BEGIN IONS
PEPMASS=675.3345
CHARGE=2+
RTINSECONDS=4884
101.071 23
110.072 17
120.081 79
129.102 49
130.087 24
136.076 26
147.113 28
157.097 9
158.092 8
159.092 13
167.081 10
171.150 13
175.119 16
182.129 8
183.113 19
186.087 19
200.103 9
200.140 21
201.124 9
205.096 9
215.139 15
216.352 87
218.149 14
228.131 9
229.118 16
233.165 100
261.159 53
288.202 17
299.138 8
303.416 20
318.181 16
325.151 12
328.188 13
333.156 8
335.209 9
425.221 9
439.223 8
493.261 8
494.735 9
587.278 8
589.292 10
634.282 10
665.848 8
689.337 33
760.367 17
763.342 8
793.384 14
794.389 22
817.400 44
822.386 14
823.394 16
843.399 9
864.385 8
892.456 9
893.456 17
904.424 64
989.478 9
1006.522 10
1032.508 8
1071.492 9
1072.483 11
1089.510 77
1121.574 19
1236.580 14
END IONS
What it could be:
1) IFGQSGAGNNWAK (99%)
Modifications: none; Molecular formula: C60H88N18O18; Calculated mass: 1348.6524 Da; Precursor error: +1.5 ppm; Explained intensity: 57%; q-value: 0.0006; Source protein: Tubulin beta-3 chain (TUBB3, Q13509); Species: Homo sapiens; Neutral mass: 1348.654 Da; Specificity: one end was not made by the enzyme; Order not shown by the fragments: G8-W11
Annotated peaks: {"a(2)": 233.165, "immonium F": 120.081, "y(11)": 1089.510, "y(9)": 904.424, "b(2)": 261.159, "y(1)-H2O": 129.102, "y(8)": 817.400, "y(6)": 689.337, "y(1)": 147.113, "y(1)-NH3": 130.087, "immonium Q": 101.071, "y(2)-H2O": 200.140, "GQ internal": 186.087, "y(7)": 760.367, "b(3)": 318.181, "y(2)": 218.149, "y(12)": 1236.580, "immonium W": 159.092, "y(11)-NH3": 1072.483, "y(2)-NH3": 201.124, "y(11)-H2O": 1071.492, "FG internal": 205.096, "FGQ internal": 333.156, "GQ-CO internal": 158.092}

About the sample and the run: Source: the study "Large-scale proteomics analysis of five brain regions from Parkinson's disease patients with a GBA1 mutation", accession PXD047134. This sample is of Homo sapiens origin. Non-targeted proteomics of post-mortem brain tissue from Parkinson's disease patients with a GBA1 mutation, idiopathic Parkinson's disease patients and matched controls. The study asks how protein levels and pathways differ between these groups across five brain regions. For digestion, trypsin was used. Instrument used: Q Exactive HF. Fragmentation used: HCD.